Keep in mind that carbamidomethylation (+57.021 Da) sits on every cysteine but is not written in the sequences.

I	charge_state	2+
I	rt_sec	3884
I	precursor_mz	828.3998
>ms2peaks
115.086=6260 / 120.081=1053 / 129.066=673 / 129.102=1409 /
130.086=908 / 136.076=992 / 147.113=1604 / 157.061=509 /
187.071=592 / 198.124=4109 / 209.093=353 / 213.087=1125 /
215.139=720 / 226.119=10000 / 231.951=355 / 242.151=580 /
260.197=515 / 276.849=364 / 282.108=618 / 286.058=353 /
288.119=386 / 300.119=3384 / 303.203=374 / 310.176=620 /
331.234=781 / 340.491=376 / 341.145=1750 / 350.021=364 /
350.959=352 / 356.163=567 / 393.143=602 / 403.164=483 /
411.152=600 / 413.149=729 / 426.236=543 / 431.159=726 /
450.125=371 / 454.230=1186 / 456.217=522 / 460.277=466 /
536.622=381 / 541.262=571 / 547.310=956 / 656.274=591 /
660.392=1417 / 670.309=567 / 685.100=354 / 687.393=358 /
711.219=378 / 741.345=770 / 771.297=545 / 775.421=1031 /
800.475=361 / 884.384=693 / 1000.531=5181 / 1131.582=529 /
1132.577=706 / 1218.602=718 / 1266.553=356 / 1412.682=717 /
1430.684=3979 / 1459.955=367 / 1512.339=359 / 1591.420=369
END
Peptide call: PQPDSMPQDLSEALK, 99%
Modified residues: none | Theoretical neutral mass: 1654.7872 Da | Mass error: -1.3 ppm | Matched intensity: 66% | Cleavages seen: 11 of 14 | Source protein: Heme oxygenase 1 (HMOX1, P09601) | Residues: 4-18 | Measured neutral mass: 1654.785 Da
Peak identities: b2 226.119 | y9 1000.531 | a2 198.124 | y13 1430.684 | PDS internal 300.119 | QPD internal 341.145 | y1 147.113 | y6 660.392 | y1-H2O 129.102 | PQDL internal 454.230 | PD internal 213.087 | y7 775.421 | y5 547.310 | y1-NH3 130.086 | y3 331.234 | PDSM internal 431.159 | y11 1218.602 | y13-H2O 1412.682 | y10 iso1 1132.577 | PDS-H2O internal 282.108 | b6 656.274 | PQDLS internal 541.262 | PQDLSE internal 670.309 | y10 1131.582 | y2 260.197 | y4 460.277 | SEA internal 288.119 | b2-NH3 209.093

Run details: Sample: Homo sapiens. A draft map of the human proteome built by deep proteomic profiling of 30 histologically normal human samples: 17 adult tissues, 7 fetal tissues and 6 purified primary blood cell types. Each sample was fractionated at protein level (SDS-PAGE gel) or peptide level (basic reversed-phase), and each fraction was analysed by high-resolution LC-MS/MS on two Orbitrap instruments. Sample details: clinical group: histologically normal; time: adult; material: liver; extract: basic reversed-phase peptide fractionation; method: basic reversed-phase fractionation, LTQ Orbitrap Elite; fraction: 05. The proteins were cleaved with trypsin. The fragmentation method was HCD.